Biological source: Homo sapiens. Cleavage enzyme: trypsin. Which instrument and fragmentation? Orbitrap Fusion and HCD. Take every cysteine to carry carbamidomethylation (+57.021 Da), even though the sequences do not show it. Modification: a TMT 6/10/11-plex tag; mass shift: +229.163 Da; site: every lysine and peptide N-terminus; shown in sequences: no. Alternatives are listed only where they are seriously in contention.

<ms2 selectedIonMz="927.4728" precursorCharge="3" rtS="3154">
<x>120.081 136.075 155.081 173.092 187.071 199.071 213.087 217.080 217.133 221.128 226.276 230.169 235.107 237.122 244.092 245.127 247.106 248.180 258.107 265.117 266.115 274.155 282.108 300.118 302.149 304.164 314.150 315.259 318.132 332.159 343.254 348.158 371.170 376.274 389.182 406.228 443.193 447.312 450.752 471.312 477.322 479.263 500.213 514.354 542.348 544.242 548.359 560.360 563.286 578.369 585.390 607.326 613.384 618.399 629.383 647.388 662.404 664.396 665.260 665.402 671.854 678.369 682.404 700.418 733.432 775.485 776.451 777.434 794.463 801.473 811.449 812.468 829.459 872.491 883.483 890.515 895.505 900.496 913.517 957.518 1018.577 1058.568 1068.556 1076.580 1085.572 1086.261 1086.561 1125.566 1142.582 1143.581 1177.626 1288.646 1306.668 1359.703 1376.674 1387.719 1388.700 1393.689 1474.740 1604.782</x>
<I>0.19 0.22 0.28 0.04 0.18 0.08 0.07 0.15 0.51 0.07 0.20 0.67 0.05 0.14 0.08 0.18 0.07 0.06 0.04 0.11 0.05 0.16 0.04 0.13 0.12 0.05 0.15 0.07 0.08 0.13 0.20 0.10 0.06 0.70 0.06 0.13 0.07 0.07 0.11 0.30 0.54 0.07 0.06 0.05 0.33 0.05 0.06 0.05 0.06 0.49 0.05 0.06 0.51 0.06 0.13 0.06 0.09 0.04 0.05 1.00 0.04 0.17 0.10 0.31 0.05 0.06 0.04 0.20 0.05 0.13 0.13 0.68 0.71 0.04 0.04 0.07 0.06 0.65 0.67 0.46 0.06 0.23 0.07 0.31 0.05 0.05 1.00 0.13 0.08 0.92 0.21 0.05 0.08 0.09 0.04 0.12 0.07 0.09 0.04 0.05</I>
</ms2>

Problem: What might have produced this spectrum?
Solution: IQAASEAGEGPFSETYTFSTTK
Posterior probability: 0.99
Alternative assignments: none in contention

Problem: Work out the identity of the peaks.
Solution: immonium F at 120.081, immonium Y at 136.075, internal GP at 155.081, internal GE at 187.071, internal SE-H2O at 199.071, internal SE at 217.080, internal PF-CO at 217.133, intact tag at 230.169, internal FS at 235.107, internal TY-CO at 237.122, internal GEG at 244.092, internal PF at 245.127, internal TY-H2O at 247.106, internal EAG at 258.107, internal TY at 265.117, internal GPF at 302.149, internal PFS-H2O at 314.150, a1 at 315.259, internal PFS at 332.159, b1 at 343.254, y1 at 376.274, internal GPFS at 389.182, b2 at 471.312, y2 at 477.322, a3 at 514.354, b3 at 542.348, y3-H2O at 560.360, y3 at 578.369, a4 at 585.390, b4 at 613.384, y4-H2O at 647.388, y4 at 665.402, b5-H2O at 682.404, b5 at 700.418, y5-H2O at 794.463, b6-H2O at 811.449, y5 at 812.468, b6 at 829.459, y6-H2O at 895.505, b7 at 900.496, y6 at 913.517, b8 at 957.518, y7-H2O at 1058.568, b9-H2O at 1068.556, y7 at 1076.580, b9 at 1086.561, b10-H2O at 1125.566, b10 at 1143.581, y8 at 1177.626, y9 at 1306.668, y10-NH3 at 1376.674, y10 at 1393.689, b13 at 1474.740

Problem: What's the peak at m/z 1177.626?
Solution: The annotation at m/z 1177.626 is y8, which stands for the last 8 residues (TYTFSTTK), charge 1+.

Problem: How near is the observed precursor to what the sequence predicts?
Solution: Referenced to the computed m/z of 927.4725, the error is +0.3 ppm.

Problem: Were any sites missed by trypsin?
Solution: No.